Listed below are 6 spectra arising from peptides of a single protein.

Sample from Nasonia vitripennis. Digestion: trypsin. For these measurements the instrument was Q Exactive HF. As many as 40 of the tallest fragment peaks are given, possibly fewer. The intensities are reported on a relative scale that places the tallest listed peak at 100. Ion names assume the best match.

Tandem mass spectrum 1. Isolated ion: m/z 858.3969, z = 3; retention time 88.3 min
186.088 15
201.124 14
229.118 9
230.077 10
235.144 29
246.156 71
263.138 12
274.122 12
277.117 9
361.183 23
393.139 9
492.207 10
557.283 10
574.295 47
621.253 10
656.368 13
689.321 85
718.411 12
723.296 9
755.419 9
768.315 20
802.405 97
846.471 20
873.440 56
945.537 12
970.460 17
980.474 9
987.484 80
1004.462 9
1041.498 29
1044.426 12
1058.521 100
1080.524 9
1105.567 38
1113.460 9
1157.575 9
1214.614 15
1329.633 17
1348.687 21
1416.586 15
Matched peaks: 246.156 (y2 +AR) | 361.183 (y3 +D) | 574.295 (y5 +NV) | 689.321 (y6 +D) | 802.405 (y7 +L) | 873.440 (y8 +A) | 987.484 (y9 +N) | 1058.521 (y10 +A) | 1157.575 (y11 +V) | 1214.614 (y12 +G) | 1329.633 (y13 +D) | 1041.498 (y19^2) | 263.138 (b2 +VY) | 492.207 (b4 +ND) | 621.253 (b5 +E) | 768.315 (b6 +F) | 1044.426 (b8 +FE) | 1416.586 (b12) | 970.460 (y9-NH3) | 1113.460 (b9-H2O) | 235.144 (a2) | 186.088 (int(AN)) | 201.124 (int(SL)) | 229.118 (int(LD)) | 230.077 (int(ND)) | 277.117 (int(EF)) | 393.139 (int(YND))
Peptide: VYNDEFFESLDGVANALDNVDAR
Probability correct: 99%

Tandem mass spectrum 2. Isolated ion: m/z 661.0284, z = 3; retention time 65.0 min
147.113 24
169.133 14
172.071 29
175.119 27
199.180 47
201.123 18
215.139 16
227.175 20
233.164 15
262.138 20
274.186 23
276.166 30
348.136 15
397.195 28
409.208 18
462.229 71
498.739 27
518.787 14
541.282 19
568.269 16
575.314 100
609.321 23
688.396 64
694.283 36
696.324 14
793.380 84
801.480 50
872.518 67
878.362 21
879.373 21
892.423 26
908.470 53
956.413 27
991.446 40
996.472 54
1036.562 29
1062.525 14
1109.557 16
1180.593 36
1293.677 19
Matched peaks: 175.119 (y1 +R) | 276.166 (y2 +T) | 462.229 (y4 +GE) | 575.314 (y5 +I) | 688.396 (y6 +I) | 801.480 (y7 +L) | 872.518 (y8 +A) | 201.123 (b2 +IS) | 996.472 (b9) | 498.739 (b9^2) | 1109.557 (b10 +I) | 1180.593 (b11 +A) | 1293.677 (b12 +L) | 199.180 (int(LI-CO)) | 215.139 (int(IT)) | 227.175 (int(LI))
Peptide: ISEITHSNNIALIIGETR
Probability correct: 99%

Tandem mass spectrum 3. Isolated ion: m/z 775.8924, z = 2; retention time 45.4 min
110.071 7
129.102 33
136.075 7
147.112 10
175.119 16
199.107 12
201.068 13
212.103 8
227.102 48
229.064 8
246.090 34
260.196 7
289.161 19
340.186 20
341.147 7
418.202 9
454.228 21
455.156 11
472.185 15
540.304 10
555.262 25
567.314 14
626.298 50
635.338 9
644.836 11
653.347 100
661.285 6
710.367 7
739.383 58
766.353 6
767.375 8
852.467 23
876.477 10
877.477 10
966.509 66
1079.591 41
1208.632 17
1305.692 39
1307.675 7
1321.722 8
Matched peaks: 175.119 (y1 +R) | 289.161 (y2 +N) | 418.202 (y3 +E) | 555.262 (y4 +H) | 626.298 (y5 +A) | 739.383 (y6 +I) | 852.467 (y7 +I) | 966.509 (y8 +N) | 1079.591 (y9 +I) | 540.304 (y9^2) | 1208.632 (y10 +E) | 1305.692 (y11 +P) | 653.347 (y11^2) | 710.367 (y12^2 +N) | 246.090 (b2 +MN) | 472.185 (b4 +PE) | 644.836 (y11-NH3^2) | 229.064 (b2-NH3) | 455.156 (b4-NH3) | 767.375 (precursor-NH3^2) | 199.107 (int(PE-CO)) | 212.103 (int(NP)) | 227.102 (int(PE)) | 340.186 (int(PEI)) | 341.147 (int(NPE)) | 454.228 (int(NPEI)) | 567.314 (int(PEINI)) | 110.071 (imm(H))
Peptide: MNPEINIIAHENR
Probability correct: 99%

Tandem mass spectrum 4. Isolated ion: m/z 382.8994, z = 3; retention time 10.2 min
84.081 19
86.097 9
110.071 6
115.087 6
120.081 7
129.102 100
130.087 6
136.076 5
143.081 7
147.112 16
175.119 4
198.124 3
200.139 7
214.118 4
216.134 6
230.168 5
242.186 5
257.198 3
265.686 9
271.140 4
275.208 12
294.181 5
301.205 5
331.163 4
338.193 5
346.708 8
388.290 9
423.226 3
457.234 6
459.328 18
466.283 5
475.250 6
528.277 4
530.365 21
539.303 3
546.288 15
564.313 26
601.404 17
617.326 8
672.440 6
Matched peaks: 147.112 (y1 +K) | 275.208 (y2 +K) | 388.290 (y3 +I) | 459.328 (y4 +A) | 230.168 (y4^2) | 530.365 (y5 +A) | 265.686 (y5^2) | 601.404 (y6 +A) | 301.205 (y6^2) | 672.440 (y7 +A) | 466.283 (y10^2 +AST) | 216.134 (b2 +SK) | 475.250 (b5 +AST) | 546.288 (b6 +A) | 617.326 (b7 +A) | 129.102 (y1-H2O) | 130.087 (y1-NH3) | 257.198 (y2-H2O) | 198.124 (b2-H2O) | 528.277 (b6-H2O) | 115.087 (int(AA-CO)) | 143.081 (int(AA)) | 200.139 (int(KA)) | 214.118 (int(AAA)) | 242.186 (int(IK)) | 331.163 (int(ASTA)) | 84.081 (imm(K-NH3)) | 86.097 (imm(L/I))
Peptide: SKASTAAAAIKK
Probability correct: 99%

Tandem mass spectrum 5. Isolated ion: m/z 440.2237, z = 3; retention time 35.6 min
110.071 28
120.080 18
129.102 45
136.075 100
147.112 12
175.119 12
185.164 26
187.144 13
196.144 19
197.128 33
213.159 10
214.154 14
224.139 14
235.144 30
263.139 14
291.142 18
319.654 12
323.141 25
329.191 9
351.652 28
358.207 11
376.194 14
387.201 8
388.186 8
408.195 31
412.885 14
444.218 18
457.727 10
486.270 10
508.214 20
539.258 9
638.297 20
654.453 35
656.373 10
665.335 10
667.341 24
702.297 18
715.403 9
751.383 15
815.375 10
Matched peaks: 175.119 (y1 +R) | 508.214 (y4 +DAM(+15.99)) | 323.141 (y5^2 +H) | 702.297 (y6 +G) | 351.652 (y6^2) | 815.375 (y7 +L) | 408.195 (y7^2) | 457.727 (y8^2 +V) | 539.258 (y9^2 +Y) | 329.191 (y3-CH4SO) | 444.218 (y4-CH4SO) | 291.142 (y5-CH4SO^2) | 638.297 (y6-CH4SO) | 319.654 (y6-CH4SO^2) | 751.383 (y7-CH4SO) | 376.194 (y7-CH4SO^2) | 224.139 (b2-H2O) | 387.201 (b3-H2O) | 388.186 (b3-NH3) | 486.270 (b4-H2O) | 656.373 (b6-H2O) | 214.154 (a2) | 185.164 (int(VL-CO)) | 213.159 (int(VL)) | 235.144 (int(YV-CO)) | 263.139 (int(YV)) | 110.071 (imm(H)) | 136.075 (imm(Y))
Peptide: QLYVLGHDAM(+15.99)R
Probability correct: 99%

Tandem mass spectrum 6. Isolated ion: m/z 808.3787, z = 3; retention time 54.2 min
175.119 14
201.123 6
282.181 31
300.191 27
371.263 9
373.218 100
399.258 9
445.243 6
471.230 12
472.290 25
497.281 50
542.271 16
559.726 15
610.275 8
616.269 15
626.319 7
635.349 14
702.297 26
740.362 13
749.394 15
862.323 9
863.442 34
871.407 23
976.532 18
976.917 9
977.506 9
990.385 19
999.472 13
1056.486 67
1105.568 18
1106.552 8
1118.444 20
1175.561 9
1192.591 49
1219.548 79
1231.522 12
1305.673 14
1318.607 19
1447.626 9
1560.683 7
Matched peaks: 175.119 (y1 +R) | 373.218 (y3 +PT) | 472.290 (y4 +V) | 635.349 (y5 +Y) | 749.394 (y6 +N) | 863.442 (y7 +N) | 976.532 (y8 +L) | 1105.568 (y9 +E) | 1192.591 (y10 +S) | 1305.673 (y11 +L) | 471.230 (b4) | 542.271 (b5 +A) | 702.297 (b6 +C(+57.02)) | 862.323 (b7 +C(+57.02)) | 990.385 (b8 +Q) | 1118.444 (b9 +Q) | 559.726 (b9^2) | 1231.522 (b10 +L) | 616.269 (b10^2) | 1560.683 (b13 +SEL) | 1175.561 (y10-NH3) | 201.123 (int(LS))
Peptide: NRAEAC(+57.02)C(+57.02)QQLSELNNYVPTR
Probability correct: 99%

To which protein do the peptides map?
E1 ubiquitin-activating enzyme (A0A7M7T829).

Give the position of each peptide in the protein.
QLYVLGHDAMR (58-68), NRAEACCQQLSELNNYVPTR (126-145), ISEITHSNNIALIIGETR (175-192), SKASTAAAAIKK (523-534), MNPEINIIAHENR (535-547), VYNDEFFESLDGVANALDNVDAR (555-577).

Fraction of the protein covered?
Of the 1050 residues in the protein, the peptides cover 97, or 9%.